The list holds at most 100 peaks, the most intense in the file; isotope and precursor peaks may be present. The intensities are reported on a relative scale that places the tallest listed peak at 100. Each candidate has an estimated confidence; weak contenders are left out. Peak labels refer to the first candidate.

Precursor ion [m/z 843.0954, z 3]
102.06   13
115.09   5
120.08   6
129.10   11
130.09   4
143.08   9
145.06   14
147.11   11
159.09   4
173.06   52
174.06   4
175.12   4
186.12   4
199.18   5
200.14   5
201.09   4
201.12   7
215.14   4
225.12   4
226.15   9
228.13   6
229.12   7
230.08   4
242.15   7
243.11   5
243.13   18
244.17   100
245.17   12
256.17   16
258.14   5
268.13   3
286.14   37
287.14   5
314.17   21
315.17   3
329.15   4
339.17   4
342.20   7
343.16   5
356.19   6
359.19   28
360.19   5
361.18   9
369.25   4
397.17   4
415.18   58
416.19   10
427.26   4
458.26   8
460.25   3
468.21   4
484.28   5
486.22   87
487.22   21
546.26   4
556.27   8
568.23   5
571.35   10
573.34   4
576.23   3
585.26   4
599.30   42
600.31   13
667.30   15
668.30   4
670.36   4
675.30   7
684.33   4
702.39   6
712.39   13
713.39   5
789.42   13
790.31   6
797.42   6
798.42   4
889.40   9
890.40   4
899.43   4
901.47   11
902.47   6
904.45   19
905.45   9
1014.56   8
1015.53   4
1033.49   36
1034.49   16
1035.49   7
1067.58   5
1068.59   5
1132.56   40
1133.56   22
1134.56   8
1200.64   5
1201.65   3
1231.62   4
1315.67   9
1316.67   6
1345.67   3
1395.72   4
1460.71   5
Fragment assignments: y1 +K (147.11), y2 +P (244.17), y3 +D (359.19), y4 +V (458.26), y5 +L (571.35), y6 +M (702.39), y7 +S (789.42), y8 +D (904.45), y9 +E (1033.49), y10 +V (1132.56), y11 +V (1231.62), y12 +N (1345.67), y13 +D (1460.71), b1 +(+43.01)-E (173.06), b2 +L (286.14), b3 +E (415.18), b4 +A (486.22), b5 +L (599.30), b6 +I (712.39), b9 +QNL (1067.58), b12 +DNV (1395.72), y1-18 (129.10), y1-17 (130.09), y2-18 (226.15), y16-18^2 (899.43), b2-18 (268.13), b3-18 (397.17), b4-18 (468.21), a1 (145.06), a2 (258.14), internal-NL-28 (200.14), internal-EA (201.09), internal-LD-28 (201.12), internal-LE-28 (215.14), internal-LE-18 (225.12), internal-NL (228.13), internal-LD (229.12), internal-DN (230.08), internal-IQ (242.15), internal-QN (243.11), internal-LE (243.13), internal-LEA (314.17), internal-DNV (329.15), internal-NLD (343.16), internal-IQN (356.19), internal-LEAL (427.26), imm. E (102.06), b1 iso1 (174.06), y2 iso1 (245.17), b2 iso1 (287.14), internal-LEA iso1 (315.17), y3 iso1 (360.19), b3 iso1 (416.19), b4 iso1 (487.22), b5 iso1 (600.31), b6 iso1 (713.39), y8 iso1 (905.45), y9 iso1 (1034.49), y9 iso2 (1035.49), y10 iso1 (1133.56), y10 iso2 (1134.56)
Rank 1: (+43.01)-ELEALIQNLDNVVEDSMLVDPK
Certainty: high, 99%
Not ruled out: none found
Modified residues: carbamylation on the N-terminus | Matched intensity: 80% | Bonds covered: 19 of 21 | Protein match: Vigilin (HDLBP, Q00341) | Organism: Homo sapiens | Measured neutral mass: 2526.264 Da

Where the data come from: The sample originates from Homo sapiens. The sample: material: cell line; strain: KURAMOCHI. Protease used: trypsin. The method of fragmentation was HCD.